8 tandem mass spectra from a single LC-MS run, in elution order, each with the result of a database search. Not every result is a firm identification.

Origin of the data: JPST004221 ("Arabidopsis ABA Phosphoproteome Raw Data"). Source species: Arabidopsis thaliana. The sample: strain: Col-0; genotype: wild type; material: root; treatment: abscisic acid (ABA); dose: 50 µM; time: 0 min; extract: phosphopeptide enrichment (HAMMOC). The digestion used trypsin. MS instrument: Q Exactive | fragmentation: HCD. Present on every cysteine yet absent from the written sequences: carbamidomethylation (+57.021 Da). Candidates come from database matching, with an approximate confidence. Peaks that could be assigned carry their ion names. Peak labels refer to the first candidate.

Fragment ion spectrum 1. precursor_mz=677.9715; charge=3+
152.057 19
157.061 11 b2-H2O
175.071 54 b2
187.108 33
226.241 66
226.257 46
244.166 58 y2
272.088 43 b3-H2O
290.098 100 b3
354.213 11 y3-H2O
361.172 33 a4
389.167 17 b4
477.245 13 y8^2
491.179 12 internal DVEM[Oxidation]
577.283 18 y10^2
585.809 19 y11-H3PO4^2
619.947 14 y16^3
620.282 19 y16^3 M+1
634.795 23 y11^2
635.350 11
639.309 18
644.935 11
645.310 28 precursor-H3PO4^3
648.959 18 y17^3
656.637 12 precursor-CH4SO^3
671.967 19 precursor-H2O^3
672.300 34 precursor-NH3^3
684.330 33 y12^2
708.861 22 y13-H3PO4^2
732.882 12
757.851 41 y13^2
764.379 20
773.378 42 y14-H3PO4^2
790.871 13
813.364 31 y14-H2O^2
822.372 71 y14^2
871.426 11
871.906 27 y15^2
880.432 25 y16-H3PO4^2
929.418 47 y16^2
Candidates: {"SSDVEM[Oxidation]VDAEKS[Phospho]SAKQPK": "weak", "SSDVEM[Oxidation]VDAEKSS[Phospho]AKQPK": "weak"}
Neutral mass: 2030.893 Da

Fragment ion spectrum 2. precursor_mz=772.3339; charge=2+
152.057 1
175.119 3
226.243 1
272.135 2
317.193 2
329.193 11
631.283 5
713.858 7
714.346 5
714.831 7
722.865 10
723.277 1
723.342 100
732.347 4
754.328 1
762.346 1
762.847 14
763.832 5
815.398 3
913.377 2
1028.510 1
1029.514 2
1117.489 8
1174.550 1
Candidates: no peptide assigned
Neutral mass: 1542.653 Da

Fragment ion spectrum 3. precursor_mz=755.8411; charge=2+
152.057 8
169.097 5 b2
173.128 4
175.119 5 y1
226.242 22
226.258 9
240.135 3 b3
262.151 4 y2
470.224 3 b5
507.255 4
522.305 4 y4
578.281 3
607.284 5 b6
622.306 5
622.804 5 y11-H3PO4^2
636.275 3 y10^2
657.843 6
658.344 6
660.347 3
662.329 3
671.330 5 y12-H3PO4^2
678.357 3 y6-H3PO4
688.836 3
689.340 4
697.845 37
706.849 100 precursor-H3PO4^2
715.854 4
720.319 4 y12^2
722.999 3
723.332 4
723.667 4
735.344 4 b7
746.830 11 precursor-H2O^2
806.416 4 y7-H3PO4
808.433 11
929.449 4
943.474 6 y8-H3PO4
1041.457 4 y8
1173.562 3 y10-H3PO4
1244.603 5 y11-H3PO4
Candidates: {"APATEHQS[Phospho]SFLSR": "weak", "APATEHQSS[Phospho]FLSR": "weak"}
Neutral mass: 1509.668 Da

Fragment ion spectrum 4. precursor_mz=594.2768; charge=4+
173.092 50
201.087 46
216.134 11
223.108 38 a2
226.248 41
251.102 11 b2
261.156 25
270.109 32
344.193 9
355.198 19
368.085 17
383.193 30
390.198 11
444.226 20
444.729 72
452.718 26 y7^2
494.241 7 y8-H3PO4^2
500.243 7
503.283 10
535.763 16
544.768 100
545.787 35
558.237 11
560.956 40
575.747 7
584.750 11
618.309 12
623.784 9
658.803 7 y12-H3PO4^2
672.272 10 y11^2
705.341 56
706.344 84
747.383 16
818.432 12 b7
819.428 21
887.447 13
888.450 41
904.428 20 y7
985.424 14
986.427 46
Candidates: {"SYTKPLQAAANSGT[Phospho]PPET[Phospho]PKR": "moderate", "SYTKPLQAAANS[Phospho]GTPPET[Phospho]PKR": "very weak"}
Neutral mass: 2373.078 Da

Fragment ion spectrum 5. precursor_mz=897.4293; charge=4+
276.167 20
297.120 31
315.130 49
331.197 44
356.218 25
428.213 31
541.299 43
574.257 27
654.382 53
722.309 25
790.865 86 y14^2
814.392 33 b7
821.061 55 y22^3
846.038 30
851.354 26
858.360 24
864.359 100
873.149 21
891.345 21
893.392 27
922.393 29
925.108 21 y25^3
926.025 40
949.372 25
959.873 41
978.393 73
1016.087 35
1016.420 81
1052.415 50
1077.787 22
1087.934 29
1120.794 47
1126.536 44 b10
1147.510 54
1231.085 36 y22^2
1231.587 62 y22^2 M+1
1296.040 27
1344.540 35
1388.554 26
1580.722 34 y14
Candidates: {"EKVEAEQPSQPAQSQQQLPEGYSPIHSSEYSK": "weak"}
Neutral mass: 3585.688 Da

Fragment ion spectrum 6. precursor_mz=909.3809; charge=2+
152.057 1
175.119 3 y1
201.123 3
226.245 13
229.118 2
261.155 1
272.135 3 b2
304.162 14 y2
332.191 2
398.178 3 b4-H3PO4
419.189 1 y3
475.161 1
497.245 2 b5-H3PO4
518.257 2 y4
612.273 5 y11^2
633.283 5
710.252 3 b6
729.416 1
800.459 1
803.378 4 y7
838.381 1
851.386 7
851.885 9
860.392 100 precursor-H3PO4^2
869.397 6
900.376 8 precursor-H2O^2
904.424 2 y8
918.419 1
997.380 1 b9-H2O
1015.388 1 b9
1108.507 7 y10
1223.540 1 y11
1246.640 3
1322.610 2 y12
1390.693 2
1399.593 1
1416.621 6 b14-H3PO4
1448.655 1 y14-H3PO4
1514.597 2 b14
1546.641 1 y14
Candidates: {"RDGS[Phospho]VDGFTPMGVDER": "very strong"}
Mass error: +1.2 ppm; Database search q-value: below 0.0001; Neutral mass: 1816.747 Da

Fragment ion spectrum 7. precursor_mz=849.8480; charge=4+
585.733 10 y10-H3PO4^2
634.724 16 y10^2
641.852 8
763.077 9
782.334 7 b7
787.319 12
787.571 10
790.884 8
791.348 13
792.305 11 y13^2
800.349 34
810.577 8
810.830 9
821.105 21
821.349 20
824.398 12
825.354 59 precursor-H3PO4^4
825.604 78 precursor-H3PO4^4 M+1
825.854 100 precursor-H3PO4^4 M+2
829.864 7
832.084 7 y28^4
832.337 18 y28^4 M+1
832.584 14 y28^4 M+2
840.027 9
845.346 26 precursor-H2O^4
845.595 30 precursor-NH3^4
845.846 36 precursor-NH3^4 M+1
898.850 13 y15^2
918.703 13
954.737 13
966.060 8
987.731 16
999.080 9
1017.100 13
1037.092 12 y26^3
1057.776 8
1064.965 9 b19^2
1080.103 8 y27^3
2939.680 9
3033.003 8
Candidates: {"ASEDELHLESDMDKNVSLDSHDENS[Phospho]DQEK": "very weak", "ASEDELHLESDMDKNVSLDS[Phospho]HDENSDQEK": "very weak"}
Neutral mass: 3395.363 Da

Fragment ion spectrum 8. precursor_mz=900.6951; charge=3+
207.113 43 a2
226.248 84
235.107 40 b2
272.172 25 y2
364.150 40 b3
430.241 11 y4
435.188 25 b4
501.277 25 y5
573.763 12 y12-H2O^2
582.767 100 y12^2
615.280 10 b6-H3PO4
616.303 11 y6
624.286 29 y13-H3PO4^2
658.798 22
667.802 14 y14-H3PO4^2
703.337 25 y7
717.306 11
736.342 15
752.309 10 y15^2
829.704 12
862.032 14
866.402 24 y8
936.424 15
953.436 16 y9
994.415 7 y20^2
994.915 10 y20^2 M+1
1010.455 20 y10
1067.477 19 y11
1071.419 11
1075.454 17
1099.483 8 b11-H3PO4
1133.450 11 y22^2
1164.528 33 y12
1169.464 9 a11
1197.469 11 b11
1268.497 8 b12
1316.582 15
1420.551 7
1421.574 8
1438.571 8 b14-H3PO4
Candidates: {"AYEAPT[Phospho]PGSGWAST[Phospho]PGGSYSDAGTPR": "moderate", "AYEAPT[Phospho]PGSGWAS[Phospho]TPGGSYSDAGTPR": "very weak", "AYEAPTPGS[Phospho]GWAST[Phospho]PGGSYSDAGTPR": "very weak"}
Organism: Arabidopsis thaliana; Neutral mass: 2699.063 Da